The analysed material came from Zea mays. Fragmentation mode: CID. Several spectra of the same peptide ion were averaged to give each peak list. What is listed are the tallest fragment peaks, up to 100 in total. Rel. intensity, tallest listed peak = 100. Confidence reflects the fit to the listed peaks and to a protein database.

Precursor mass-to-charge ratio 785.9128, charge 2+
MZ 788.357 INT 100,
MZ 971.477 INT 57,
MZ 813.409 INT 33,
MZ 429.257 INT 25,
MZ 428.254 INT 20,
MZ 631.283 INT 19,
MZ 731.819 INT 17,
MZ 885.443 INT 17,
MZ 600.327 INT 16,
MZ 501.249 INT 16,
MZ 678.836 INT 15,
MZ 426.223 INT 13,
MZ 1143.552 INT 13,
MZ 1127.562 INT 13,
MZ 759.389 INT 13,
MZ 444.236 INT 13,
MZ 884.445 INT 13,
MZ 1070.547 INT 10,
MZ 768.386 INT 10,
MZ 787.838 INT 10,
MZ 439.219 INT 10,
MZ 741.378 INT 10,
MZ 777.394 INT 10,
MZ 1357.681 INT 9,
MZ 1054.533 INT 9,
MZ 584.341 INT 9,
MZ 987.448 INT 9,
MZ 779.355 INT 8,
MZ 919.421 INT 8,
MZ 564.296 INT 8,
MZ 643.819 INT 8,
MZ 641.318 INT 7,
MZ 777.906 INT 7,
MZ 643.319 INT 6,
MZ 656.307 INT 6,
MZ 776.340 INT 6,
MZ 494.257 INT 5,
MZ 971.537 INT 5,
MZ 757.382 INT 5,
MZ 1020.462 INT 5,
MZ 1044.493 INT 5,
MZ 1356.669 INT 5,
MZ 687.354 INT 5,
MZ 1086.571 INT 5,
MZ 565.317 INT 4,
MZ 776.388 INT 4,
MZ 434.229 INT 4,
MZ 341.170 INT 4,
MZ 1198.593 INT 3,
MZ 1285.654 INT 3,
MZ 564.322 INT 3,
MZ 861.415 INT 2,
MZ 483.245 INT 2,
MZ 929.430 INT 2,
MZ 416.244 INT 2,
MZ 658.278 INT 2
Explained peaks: 428.254 is y4; 584.341 is y6; 813.409 is y9; 884.445 is y10; 971.477 is y11; 1070.547 is y12; 1127.562 is y13; 564.296 is y13 2+; 1198.593 is y14; 1285.654 is y15; 643.319 is y15 2+; 1356.669 is y16; 678.836 is y16 2+; 444.236 is b5; 501.249 is b6; 600.327 is b7; 687.354 is b8; 987.448 is b12; 1044.493 is b13; 1143.552 is b14; 426.223 is b5-H2O; 483.245 is b6-H2O; 416.244 is a5; 777.394 is p-NH3 2+; 643.819 is y15 2+ M+1; 777.906 is p-NH3 2+ M+1
Proposed peptides:
1. LTASAGVSAGGDGVPVGR: 99%
PTMs: none | Monoisotopic mass: 1569.8111 Da | Cleavages seen: 11 of 17